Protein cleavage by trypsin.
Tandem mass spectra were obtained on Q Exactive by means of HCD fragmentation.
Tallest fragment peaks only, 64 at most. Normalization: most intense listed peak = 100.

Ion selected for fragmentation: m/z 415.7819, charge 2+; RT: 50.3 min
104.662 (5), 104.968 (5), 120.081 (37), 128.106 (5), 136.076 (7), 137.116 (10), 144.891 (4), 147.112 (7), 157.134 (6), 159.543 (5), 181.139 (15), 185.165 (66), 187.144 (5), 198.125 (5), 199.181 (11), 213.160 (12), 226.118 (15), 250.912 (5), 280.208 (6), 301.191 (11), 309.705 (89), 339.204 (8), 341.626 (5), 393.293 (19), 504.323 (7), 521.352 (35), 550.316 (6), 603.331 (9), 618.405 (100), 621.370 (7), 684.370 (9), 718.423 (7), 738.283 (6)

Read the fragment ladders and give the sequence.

The precursor is at m/z 415.7819, its charge is 2+, and its neutral mass is 829.549 Da.

y ladder from the C-terminus, baseline water + proton = 19.018:
y1 181.139: +162.121 = R(+6.02)
y2 280.208: +99.069 = V
y3 393.293: +113.085 = L/I
y4 521.352: +128.059 = Q
y5 618.405: +97.053 = P
From the end of the y ladder to the whole peptide (MH+): 212.15 = possibly L/I + V

Sequence with mass gaps: <212.15>PQLVR[Label:13C(6)]. Any L could be I.

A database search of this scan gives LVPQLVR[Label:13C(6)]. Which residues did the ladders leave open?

LV weighs 212.152, for the gap of 212.15.
The peptide's calculated mass is 829.548 Da.

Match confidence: near certain, 99%
Annotation:
  181.14 y1
  185.17 a2
  198.13 PQ-CO internal
  213.16 b2
  226.12 PQ internal
  280.21 y2
  301.19 y5-NH3++
  309.71 y5++
  339.20 PQL internal
  393.29 y3
  504.32 y4-NH3
  521.35 y4
  618.41 y5